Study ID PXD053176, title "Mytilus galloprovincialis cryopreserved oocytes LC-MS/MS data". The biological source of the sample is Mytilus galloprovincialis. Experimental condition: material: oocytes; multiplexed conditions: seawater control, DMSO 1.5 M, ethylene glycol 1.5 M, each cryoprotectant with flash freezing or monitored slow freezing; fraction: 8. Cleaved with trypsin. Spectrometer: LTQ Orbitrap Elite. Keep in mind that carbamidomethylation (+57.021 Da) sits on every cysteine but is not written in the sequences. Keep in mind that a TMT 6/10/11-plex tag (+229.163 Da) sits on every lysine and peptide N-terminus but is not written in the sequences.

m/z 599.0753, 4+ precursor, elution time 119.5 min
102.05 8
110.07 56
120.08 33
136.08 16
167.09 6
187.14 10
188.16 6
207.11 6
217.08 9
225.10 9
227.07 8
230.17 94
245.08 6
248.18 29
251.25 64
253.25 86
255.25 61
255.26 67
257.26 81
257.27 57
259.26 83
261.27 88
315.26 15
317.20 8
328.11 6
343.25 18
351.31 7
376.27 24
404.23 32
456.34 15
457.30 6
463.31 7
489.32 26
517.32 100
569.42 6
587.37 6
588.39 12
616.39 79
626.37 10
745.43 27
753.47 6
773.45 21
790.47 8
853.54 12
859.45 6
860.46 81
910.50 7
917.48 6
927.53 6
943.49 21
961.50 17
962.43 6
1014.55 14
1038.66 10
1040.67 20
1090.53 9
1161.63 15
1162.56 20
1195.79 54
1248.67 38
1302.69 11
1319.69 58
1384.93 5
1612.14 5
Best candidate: SSLVEDTIASFSHSGNRK [confident]
Mods: only the fixed ones
Chemical formula: C97[13C]8H171N27[15N]2O34
Precursor mass error: -1.3 ppm
Share of listed intensity explained: 45%
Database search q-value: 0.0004
Residues the ladder does not order: S14-R17
Fragment matches: immonium E at 102.05, immonium H at 110.07, immonium F at 120.08, intact tag at 230.17, b_1 at 317.20, y_1 at 376.27, b_2 at 404.23, a_3 at 489.32, b_3 at 517.32, a_4 at 588.39, b_4 at 616.39, b_5 at 745.43, y_5-NH3 at 773.45, y_5 at 790.47, b_6 at 860.46, y_6-NH3 at 910.50, y_6 at 927.53, b_7-H2O at 943.49, b_7 at 961.50, y_7 at 1014.55, y_8 at 1161.63, y_9 at 1248.67, y_10 at 1319.69